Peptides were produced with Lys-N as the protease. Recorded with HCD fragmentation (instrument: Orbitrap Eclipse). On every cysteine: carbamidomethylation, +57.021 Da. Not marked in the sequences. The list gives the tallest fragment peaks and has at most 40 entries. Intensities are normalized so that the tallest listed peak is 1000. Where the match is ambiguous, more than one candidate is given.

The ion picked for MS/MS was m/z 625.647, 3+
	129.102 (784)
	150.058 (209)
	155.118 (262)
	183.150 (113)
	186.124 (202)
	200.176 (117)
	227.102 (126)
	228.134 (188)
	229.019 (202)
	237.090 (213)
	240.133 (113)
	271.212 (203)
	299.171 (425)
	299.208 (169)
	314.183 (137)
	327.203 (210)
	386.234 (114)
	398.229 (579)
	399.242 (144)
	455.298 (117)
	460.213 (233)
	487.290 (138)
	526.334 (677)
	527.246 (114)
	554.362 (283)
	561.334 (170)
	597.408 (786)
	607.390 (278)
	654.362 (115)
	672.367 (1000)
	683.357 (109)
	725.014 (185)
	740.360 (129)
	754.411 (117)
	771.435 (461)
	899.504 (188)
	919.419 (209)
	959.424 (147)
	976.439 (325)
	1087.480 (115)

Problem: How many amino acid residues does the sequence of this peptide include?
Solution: 18 residues.

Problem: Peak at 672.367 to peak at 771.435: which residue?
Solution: Gap of 99.068 observed, consistent with residue mass 99.068 for valine (V).

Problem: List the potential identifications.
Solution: KGTVTGQVQGPEDKVNSM [very strong]

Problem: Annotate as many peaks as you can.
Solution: y1 (150.058); b2 (186.124); y2 (237.090); y8^2 (460.213); b5 (487.290); b7-H2O (654.362); b7 (672.367); b8-NH3 (754.411); b8 (771.435); y8 (919.419); y9 (976.439); y10-NH3 (1087.480)

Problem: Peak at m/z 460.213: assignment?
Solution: Identity of m/z 460.213: y8^2 - the last 8 residues (PEDKVNSM), charge 2+.

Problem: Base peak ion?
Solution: mz=672.367; ion=b7; description=the first 7 residues (KGTVTGQ), charge 1+